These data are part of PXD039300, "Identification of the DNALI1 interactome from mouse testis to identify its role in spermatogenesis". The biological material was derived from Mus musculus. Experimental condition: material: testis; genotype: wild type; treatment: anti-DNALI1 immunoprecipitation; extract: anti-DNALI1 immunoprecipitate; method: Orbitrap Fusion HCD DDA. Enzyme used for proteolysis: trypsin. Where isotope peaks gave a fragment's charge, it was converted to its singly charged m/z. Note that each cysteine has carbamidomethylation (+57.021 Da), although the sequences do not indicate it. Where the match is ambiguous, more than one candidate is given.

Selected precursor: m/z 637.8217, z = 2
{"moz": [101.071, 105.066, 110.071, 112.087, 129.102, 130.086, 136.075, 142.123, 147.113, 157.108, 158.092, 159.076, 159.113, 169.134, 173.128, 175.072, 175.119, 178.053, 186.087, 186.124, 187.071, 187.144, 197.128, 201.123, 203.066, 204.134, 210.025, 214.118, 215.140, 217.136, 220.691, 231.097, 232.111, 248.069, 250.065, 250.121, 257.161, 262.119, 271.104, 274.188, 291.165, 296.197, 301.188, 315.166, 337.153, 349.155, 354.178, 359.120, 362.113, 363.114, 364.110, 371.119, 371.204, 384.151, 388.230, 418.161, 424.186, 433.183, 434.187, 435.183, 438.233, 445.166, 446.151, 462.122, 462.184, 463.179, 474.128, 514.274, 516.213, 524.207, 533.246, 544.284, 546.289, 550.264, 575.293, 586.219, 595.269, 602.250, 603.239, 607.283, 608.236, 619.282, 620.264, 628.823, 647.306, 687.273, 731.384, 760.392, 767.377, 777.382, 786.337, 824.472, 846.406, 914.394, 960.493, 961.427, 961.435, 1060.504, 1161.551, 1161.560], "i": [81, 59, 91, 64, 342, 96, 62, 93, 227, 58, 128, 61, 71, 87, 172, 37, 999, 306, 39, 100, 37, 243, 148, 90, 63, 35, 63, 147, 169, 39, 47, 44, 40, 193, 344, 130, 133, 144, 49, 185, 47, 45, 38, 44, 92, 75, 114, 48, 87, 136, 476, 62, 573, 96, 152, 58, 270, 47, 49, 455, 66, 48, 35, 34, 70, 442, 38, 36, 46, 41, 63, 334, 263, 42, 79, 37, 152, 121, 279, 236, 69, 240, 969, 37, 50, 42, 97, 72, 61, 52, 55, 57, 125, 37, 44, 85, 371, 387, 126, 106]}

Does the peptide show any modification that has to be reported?
Yes, it carries formylation on K6.

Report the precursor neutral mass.
1273.629 Da, where the mass equals 2 times (m/z − 1.00728).

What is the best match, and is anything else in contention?
#1 ITVDDK(fo)HYQK [probable, 90%]

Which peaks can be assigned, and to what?
101.071 is immonium Q, 110.071 is immonium H, 129.102 is y1-H2O+, 130.086 is y1-NH3+, 136.075 is immonium Y, 147.113 is y1+, 187.144 is a2+, 197.128 is b2-H2O+, 215.140 is b2+, 257.161 is y2-H2O+, 296.197 is b3-H2O+, 438.233 is y3+, 575.293 is y4+, 731.384 is y5+, 846.406 is y6+, 961.435 is y7+, 1060.504 is y8+, 1161.551 is y9+